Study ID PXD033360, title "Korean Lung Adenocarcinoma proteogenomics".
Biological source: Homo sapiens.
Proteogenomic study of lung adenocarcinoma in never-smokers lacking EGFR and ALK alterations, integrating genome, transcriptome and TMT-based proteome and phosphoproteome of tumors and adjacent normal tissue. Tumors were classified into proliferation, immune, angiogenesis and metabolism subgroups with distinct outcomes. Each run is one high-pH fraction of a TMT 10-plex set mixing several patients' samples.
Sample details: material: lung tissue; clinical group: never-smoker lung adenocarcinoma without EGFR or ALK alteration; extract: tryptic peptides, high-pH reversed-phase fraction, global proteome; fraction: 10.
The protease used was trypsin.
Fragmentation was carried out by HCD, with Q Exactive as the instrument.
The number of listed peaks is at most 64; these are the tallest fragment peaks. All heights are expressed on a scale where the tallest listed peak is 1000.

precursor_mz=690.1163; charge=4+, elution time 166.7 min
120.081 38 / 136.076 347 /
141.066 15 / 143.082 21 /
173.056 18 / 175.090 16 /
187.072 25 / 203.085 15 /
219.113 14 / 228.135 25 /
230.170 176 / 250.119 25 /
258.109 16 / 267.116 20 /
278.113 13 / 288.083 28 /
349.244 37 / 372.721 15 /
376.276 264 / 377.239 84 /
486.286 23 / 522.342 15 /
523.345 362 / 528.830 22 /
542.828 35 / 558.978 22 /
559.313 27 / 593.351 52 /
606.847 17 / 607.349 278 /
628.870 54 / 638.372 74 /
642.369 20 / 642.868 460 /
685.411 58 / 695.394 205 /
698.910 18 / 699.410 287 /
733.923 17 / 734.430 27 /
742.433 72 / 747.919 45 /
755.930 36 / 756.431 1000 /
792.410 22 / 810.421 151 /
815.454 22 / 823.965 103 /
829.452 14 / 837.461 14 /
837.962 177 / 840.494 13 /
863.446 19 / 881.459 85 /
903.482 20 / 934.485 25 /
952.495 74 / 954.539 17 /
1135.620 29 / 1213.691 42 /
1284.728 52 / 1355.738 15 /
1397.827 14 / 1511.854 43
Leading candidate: (tmt)-FPNRLNLEAINYMAADGDFK(tmt)
P(correct): 99%
Elemental formula: C119[13C]8H195N29[15N]2O35S; Calculated monoisotopic mass: 2756.4362 Da; Precursor error: -0.0 ppm; Matched intensity: 87%; Source protein: Galectin-1 (LGALS1, P09382); Location: 109-128; Taxon: Homo sapiens; Observed mass: 2756.436 Da
Labelled peaks:
120.081 38 immonium F / 136.076 347 immonium Y /
141.066 15 none / 143.082 21 AA internal /
173.056 18 DG internal / 175.090 16 MA-CO internal /
187.072 25 AD internal / 203.085 15 MA internal /
219.113 14 none / 228.135 25 LN internal /
230.170 176 intact tag / 250.119 25 NY-CO internal /
258.109 16 AAD internal / 267.116 20 none /
278.113 13 NY internal / 288.083 28 DGD internal /
349.244 37 a1 / 372.721 15 b4++ /
376.276 264 y1 / 377.239 84 b1 /
486.286 23 b6++ / 522.342 15 none /
523.345 362 y2 / 528.830 22 none /
542.828 35 b7++ / 558.978 22 none /
559.313 27 none / 593.351 52 none /
606.847 17 none / 607.349 278 b8++ /
628.870 54 none / 638.372 74 y3 /
642.369 20 none / 642.868 460 b9++ /
685.411 58 none / 695.394 205 y4 /
698.910 18 none / 699.410 287 b10++ /
733.923 17 none / 734.430 27 none /
742.433 72 none / 747.919 45 b11-NH3++ /
755.930 36 none / 756.431 1000 b11++ /
792.410 22 y5-H2O / 810.421 151 y5 /
815.454 22 none / 823.965 103 none /
829.452 14 b12-NH3++ / 837.461 14 none /
837.962 177 b12++ / 840.494 13 b5-NH3 /
863.446 19 y6-H2O / 881.459 85 y6 /
903.482 20 b13++ / 934.485 25 y7-H2O /
952.495 74 y7 / 954.539 17 b6-NH3 /
1135.620 29 none / 1213.691 42 b8 /
1284.728 52 b9 / 1355.738 15 none /
1397.827 14 none / 1511.854 43 b11